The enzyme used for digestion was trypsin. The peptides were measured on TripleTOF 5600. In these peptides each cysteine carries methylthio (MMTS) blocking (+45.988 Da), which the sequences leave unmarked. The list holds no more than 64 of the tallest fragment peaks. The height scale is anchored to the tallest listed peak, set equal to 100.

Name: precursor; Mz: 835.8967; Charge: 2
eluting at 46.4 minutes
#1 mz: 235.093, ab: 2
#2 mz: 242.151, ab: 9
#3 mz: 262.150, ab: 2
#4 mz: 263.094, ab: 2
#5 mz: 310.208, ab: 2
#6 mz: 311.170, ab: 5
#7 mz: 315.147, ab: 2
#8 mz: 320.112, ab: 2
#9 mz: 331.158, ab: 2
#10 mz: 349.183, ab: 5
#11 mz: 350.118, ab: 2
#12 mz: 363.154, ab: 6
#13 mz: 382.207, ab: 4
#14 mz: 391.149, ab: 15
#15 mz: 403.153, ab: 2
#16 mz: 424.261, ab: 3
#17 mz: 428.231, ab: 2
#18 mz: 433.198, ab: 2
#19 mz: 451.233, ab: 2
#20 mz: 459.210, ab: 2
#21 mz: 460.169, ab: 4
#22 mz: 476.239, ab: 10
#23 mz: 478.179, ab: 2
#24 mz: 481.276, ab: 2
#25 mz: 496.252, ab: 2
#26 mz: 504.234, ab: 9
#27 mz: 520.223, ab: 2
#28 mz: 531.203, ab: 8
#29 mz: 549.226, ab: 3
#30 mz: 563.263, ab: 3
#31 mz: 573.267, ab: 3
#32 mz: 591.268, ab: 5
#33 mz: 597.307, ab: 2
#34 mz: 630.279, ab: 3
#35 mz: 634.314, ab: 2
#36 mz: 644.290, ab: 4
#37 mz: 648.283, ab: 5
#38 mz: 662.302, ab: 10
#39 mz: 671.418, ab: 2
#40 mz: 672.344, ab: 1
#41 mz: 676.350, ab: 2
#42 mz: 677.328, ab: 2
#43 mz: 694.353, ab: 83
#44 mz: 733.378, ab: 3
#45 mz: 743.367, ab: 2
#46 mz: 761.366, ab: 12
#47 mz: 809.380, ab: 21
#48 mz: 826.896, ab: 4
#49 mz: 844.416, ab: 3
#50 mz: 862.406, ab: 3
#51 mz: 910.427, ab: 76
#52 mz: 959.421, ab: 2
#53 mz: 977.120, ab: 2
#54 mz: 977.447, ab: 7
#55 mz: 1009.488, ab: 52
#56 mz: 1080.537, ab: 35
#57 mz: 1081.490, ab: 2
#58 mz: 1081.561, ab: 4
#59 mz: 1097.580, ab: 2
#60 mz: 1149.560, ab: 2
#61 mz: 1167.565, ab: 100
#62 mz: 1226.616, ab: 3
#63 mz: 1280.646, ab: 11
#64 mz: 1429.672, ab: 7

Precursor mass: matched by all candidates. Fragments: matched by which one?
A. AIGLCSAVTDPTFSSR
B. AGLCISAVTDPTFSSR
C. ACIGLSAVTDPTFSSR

B fits best. Match counts for b and y ions: 18 for A, 20 for B and 18 for C.

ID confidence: 99%
Ion assignments: 235.093 internal LC-CO; 242.151 b3; 262.150 y2; 263.094 internal LC; 320.112 internal GLC; 349.183 y3; 350.118 internal CIS; 363.154 a4; 391.149 b4; 433.198 internal GLCI; 476.239 a5; 496.252 y4; 504.234 b5; 563.263 a6; 591.268 b6; 597.307 y5; 634.314 a7; 644.290 b7-H2O; 662.302 b7; 676.350 y6-H2O; 677.328 y6-NH3; 694.353 y6; 733.378 a8; 743.367 b8-H2O; 761.366 b8; 809.380 y7; 826.896 precursor-H2O 2+; 844.416 b9-H2O; 862.406 b9; 910.427 y8; 959.421 b10-H2O; 977.447 b10; 1009.488 y9; 1080.537 y10; 1149.560 y11-H2O; 1167.565 y11; 1280.646 y12; 1429.672 y13